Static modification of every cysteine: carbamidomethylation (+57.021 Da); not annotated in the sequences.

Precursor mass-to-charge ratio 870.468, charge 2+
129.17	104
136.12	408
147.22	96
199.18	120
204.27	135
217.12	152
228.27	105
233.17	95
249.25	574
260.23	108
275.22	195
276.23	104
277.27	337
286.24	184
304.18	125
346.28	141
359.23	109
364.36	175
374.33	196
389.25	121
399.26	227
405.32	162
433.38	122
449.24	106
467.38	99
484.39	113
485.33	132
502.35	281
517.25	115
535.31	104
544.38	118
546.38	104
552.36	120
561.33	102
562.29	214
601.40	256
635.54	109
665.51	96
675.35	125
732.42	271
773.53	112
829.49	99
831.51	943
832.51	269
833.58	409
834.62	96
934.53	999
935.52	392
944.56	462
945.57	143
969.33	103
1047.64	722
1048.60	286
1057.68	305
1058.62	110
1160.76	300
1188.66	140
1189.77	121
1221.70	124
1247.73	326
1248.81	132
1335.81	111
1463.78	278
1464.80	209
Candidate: LYSESILTTMVQVAGK, 99%
Mods: none
Molecular formula: C77H130N18O25S
Share of listed intensity explained: 58%
Taxon: Homo sapiens
Observed mass: 1738.921 Da
Annotation: 129.17 [y1-H2O], 136.12 [immonium Y], 147.22 [y1], 204.27 [y2], 249.25 [a2], 275.22 [y3], 277.27 [b2], 346.28 [b3-H2O], 364.36 [b3], 374.33 [y4], 484.39 [y5-H2O], 485.33 [y5-NH3], 502.35 [y5], 552.36 [a5], 562.29 [b5-H2O], 601.40 [y6], 675.35 [b6-H2O], 732.42 [y7], 833.58 [y8], 834.62 [y8 isotope], 934.53 [y9], 935.52 [y9 isotope], 1047.64 [y10], 1048.60 [y10 isotope], 1160.76 [y11], 1247.73 [y12], 1248.81 [y12 isotope], 1463.78 [y14], 1464.80 [y14 isotope]

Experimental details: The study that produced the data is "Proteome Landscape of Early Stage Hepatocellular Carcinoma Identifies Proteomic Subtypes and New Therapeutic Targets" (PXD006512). The sample was obtained from Homo sapiens. The proteins were cleaved with trypsin. Run on Orbitrap Fusion, fragmented with HCD. Low-resolution MS/MS; allow 0.5 m/z on fragment masses.